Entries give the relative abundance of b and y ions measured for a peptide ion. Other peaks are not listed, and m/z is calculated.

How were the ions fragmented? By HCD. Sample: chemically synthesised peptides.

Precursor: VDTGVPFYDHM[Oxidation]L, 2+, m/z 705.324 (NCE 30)
(938.408, 999) y7
(373.172, 460) b4
(416.196, 180) y3
(469.707, 180) y7(2+)
(215.103, 170) b2
(472.240, 170) b5
(694.286, 120) y5
(531.223, 90) y4
(316.150, 70) b3
(279.137, 50) y2
(132.102, 40) y1
(841.355, 40) y6
(1094.498, 30) y9
(1195.545, 30) y10

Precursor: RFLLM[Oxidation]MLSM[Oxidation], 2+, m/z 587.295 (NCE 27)
(253.085, 999) y2
(921.505, 969) b7
(166.053, 490) y1
(808.421, 440) b6
(1008.537, 410) b8
(677.380, 360) b5
(339.194, 160) b5(2+)
(530.345, 150) b4
(366.169, 120) y3
(504.772, 100) b8(2+)
(417.261, 80) b3
(497.210, 80) y4
(644.245, 40) y5
(404.714, 30) b6(2+)
(304.177, 20) b2
(461.256, 20) b7(2+)
(757.329, 20) y6

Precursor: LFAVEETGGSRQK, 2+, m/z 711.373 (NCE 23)
(581.297, 999) y11(2+)
(991.473, 959) b10
(332.197, 699) b3
(862.438, 569) y8
(733.395, 559) y7
(632.347, 440) y6
(261.160, 420) b2
(545.778, 380) y10(2+)
(654.831, 340) y12(2+)
(1161.586, 320) y11
(1090.549, 270) y10
(431.265, 260) b4
(689.350, 230) b6
(560.308, 140) b5
(575.326, 130) y5
(1147.574, 120) b11
(147.113, 100) y1
(275.171, 90) y2
(1275.633, 80) b12
(638.320, 70) b12(2+)
(518.305, 40) y4
(790.398, 30) b7

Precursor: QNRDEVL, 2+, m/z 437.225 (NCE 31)
(643.279, 999) b5
(132.102, 320) y1
(742.348, 220) b6
(322.143, 90) b5(2+)
(514.237, 90) b4
(745.384, 80) y6
(371.678, 50) b6(2+)
(231.170, 40) y2

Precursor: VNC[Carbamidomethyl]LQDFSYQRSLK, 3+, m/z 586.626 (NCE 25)
(772.880, 999) y12(2+)
(829.901, 639) y13(2+)
(636.323, 450) y10(2+)
(692.865, 420) y11(2+)
(214.119, 280) b2
(572.293, 160) y9(2+)
(374.149, 120) b3
(514.780, 110) y8(2+)
(147.113, 30) y1
(441.246, 20) y7(2+)
(881.484, 20) y7
(1028.552, 20) y8
(487.233, 10) b4
(631.389, 10) y5
(794.452, 10) y6
(1143.579, 10) y9